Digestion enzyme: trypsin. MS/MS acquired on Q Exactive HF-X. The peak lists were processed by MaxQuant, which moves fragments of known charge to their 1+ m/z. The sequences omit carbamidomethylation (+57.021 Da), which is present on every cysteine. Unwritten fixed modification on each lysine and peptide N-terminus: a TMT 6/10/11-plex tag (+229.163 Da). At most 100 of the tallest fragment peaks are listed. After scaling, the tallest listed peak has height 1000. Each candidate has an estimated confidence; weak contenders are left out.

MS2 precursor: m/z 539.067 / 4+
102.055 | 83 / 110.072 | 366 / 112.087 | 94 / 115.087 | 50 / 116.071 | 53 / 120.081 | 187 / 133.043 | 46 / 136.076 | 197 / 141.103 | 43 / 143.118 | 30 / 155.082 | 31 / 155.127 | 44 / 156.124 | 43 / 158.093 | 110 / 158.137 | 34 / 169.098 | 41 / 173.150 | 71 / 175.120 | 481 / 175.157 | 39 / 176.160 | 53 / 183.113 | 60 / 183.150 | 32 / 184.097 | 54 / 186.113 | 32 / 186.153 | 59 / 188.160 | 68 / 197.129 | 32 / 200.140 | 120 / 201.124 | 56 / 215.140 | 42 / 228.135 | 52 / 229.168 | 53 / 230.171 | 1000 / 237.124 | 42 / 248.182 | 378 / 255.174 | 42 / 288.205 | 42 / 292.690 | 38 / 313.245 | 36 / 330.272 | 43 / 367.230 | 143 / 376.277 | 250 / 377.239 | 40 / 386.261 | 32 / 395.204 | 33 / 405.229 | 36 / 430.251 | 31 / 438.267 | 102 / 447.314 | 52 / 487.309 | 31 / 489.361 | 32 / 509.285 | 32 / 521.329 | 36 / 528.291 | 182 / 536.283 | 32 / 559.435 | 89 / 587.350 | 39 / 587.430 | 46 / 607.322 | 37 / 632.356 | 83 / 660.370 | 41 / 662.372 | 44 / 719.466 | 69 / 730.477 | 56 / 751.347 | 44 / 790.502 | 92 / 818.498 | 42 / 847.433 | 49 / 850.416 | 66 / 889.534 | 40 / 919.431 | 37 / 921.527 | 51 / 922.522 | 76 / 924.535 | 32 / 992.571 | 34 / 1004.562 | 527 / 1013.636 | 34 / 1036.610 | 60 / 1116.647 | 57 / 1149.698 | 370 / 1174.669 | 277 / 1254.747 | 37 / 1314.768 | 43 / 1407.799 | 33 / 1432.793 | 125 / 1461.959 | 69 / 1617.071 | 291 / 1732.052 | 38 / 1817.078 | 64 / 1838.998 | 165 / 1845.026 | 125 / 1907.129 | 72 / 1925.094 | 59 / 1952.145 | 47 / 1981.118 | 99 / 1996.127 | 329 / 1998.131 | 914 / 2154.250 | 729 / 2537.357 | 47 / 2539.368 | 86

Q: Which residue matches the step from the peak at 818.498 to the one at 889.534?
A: The gap comes to 71.036. The residue that fits is alanine (A), residue mass 71.037.

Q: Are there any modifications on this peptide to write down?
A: No, none to report.

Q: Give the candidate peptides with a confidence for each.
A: KCAADLGLNKGYR, probability 0.99

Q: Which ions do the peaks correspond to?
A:
mz,ion
112.09,imm(R-NH3)
133.04,imm(C(cam))
136.08,imm(Y)
158.09,y1-NH3
175.12,y1
230.17,intact tag
395.20,y3
559.44,a1
587.43,b1
719.47,a2
790.50,a3
818.50,b3
889.53,b4
1004.56,b5
1036.61,y7
1149.70,y8
1174.67,b7

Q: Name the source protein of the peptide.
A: Adenosine 5'-monophosphoramidase HINT1 (HINT1, P49773), residues 83 to 95.